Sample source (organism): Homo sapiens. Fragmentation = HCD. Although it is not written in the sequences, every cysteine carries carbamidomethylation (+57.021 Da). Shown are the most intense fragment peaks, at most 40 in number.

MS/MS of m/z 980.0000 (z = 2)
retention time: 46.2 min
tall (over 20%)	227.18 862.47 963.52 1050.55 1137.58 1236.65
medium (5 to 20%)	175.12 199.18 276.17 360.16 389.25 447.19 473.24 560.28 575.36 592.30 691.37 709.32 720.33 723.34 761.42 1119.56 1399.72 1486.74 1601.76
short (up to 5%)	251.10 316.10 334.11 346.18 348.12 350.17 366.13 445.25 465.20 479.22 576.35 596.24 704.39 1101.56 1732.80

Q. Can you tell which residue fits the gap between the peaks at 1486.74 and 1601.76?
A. They sit 115.02 apart, and that matches aspartate (D) (residue mass 115.03).

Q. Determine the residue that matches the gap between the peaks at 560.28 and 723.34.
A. Taking the difference yields 163.06, in agreement with tyrosine (Y), residue mass 163.06.

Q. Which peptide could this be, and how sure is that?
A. LLMDSYVSSTTGESVITR
Match probability: 0.99
Competing matches: none found

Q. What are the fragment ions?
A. 1137.58 y11, 1236.65 y12, 1050.55 y10, 862.47 y8, 963.52 y9, 227.18 b2, 761.42 y7, 199.18 a2, 1399.72 y13, 575.36 y5, 389.25 y3, 1486.74 y14, 723.34 b6, 276.17 y2, 560.28 b5, 360.16 int(LMD), 1119.56 y11-H2O, 1601.76 y15, 473.24 b4, 447.19 int(LMDS), 175.12 y1, 465.20 int(DSYV), 366.13 int(DSY), 350.17 int(SYV), 316.10 int(MDS-H2O), 251.10 int(SY), 1732.80 y16, 704.39 y6, 348.12 int(DSY-H2O), 334.11 int(MDS)

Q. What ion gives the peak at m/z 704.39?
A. m/z 704.39 is identified as y6, representing the last 6 residues (ESVITR), charge 1+.

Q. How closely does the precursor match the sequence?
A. Compared with the calculated m/z (979.9906), the error amounts to +9.6 ppm.

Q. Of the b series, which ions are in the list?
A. b2, b4, b5 and b6.